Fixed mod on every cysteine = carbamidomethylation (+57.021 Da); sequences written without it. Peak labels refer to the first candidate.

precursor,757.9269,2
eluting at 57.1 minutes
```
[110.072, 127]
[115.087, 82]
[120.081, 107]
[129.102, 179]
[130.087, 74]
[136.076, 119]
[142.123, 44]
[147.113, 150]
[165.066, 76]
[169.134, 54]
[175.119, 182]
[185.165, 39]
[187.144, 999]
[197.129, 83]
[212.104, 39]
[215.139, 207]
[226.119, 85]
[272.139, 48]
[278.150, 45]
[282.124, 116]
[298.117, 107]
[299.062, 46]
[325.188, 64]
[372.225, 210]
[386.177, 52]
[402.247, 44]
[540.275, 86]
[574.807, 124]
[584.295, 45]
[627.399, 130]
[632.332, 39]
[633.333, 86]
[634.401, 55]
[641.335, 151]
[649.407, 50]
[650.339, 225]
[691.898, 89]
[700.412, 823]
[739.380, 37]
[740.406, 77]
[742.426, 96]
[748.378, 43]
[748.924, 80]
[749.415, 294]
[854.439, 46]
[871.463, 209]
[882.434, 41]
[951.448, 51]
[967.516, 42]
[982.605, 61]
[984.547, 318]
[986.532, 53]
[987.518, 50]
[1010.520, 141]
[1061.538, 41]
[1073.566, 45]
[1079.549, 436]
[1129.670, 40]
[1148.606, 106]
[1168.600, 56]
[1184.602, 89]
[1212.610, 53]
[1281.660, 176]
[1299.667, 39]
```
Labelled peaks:
  120.081 imm(F)
  175.119 y1
  386.177 b3
  402.247 y3
  691.898 y11-NH3^2+
  700.412 y11^2+
  748.924 precursor-H2O^2+
  749.415 precursor-NH3^2+
  982.605 y8
  1129.670 y9
Suggested sequence: DNRFPKILENLR, very high
Modifications: none
Elemental formula: C67H111N21O19
Theoretical neutral mass: 1513.8365 Da
Mass error: +1.8 ppm
Share of listed intensity explained: 22%
Backbone bonds with an ion: 5 of 11
Species: Mus musculus
Measured neutral mass: 1513.839 Da

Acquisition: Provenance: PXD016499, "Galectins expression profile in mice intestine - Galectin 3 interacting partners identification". The sample analysed here came from Mus musculus. Recorded for this sample: strain: C57BL/6; material: jejunum enterocytes. Digestion of the proteins employed trypsin. Fragmentation was carried out by HCD.